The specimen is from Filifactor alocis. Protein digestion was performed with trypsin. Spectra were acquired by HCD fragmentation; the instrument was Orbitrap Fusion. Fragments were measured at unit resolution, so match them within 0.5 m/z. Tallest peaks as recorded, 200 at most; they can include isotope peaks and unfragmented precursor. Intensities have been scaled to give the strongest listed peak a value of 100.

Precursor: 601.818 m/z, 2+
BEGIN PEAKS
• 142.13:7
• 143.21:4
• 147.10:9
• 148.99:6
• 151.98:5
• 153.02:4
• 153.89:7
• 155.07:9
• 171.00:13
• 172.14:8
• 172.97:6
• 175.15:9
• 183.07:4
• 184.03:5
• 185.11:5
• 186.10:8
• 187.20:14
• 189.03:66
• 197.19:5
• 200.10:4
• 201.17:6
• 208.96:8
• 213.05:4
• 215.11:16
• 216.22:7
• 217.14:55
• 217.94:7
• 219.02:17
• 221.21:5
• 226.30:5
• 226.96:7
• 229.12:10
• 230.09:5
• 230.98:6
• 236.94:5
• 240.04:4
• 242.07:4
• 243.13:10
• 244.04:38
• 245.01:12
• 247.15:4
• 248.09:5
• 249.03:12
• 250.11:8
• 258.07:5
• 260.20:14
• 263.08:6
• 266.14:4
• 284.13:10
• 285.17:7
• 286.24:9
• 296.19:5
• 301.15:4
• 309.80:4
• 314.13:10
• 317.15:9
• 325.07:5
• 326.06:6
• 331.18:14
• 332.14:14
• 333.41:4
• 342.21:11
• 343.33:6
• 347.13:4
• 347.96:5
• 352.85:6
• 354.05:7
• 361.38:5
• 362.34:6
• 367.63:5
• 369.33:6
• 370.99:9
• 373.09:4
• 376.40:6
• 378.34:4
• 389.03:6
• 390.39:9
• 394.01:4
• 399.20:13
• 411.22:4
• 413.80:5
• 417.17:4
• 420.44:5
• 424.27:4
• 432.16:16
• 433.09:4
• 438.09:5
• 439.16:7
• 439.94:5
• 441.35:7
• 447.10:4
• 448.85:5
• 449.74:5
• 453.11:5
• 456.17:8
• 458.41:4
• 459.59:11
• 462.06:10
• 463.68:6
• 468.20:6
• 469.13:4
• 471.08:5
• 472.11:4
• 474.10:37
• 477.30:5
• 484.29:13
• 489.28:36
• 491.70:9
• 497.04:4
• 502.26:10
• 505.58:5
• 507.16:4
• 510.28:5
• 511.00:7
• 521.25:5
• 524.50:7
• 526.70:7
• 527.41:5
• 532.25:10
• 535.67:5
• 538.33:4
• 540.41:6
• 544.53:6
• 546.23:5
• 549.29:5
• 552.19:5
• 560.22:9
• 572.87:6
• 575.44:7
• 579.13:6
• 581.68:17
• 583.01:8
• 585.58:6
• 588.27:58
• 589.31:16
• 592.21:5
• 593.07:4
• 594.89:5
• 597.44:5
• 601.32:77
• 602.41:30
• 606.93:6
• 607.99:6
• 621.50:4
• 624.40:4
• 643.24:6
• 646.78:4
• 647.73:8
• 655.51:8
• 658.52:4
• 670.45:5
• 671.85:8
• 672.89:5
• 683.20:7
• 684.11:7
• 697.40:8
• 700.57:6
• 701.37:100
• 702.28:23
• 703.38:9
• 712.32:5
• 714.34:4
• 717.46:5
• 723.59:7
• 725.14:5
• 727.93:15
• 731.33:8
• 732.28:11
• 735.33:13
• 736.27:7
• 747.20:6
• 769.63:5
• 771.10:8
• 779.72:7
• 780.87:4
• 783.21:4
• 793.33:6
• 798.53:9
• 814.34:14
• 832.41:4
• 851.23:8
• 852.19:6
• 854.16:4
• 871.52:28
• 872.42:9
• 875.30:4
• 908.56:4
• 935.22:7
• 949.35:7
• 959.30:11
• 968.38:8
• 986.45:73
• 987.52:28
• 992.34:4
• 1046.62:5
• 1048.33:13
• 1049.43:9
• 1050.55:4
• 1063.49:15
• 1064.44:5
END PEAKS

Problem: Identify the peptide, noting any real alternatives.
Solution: SEDGILVGTSPK
Estimated confidence: very high

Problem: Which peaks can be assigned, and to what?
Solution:
* 147.10 = y1
* 189.03 = a2
* 217.14 = b2
* 244.04 = y2
* 314.13 = b3-H2O or y3-NH3
* 331.18 = y3
* 370.99 = b4-H2O
* 389.03 = b4
* 432.16 = y4
* 433.09 = y4 isotope
* 474.10 = a5
* 484.29 = b5-H2O
* 489.28 = y5
* 502.26 = b5
* 588.27 = y6
* 589.31 = y6 isotope
* 701.37 = y7
* 702.28 = y7 isotope
* 714.34 = b7
* 814.34 = y8
* 871.52 = y9
* 959.30 = b10
* 986.45 = y10
* 987.52 = y10 isotope

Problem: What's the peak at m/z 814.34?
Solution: The m/z 814.34 peak is y8, meaning the last 8 residues (ILVGTSPK), charge 1+.

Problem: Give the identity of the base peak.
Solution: m/z 701.37 is labelled y7, which refers to the last 7 residues (LVGTSPK), charge 1+.

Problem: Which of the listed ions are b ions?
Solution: b2, b4, b5, b7 and b10.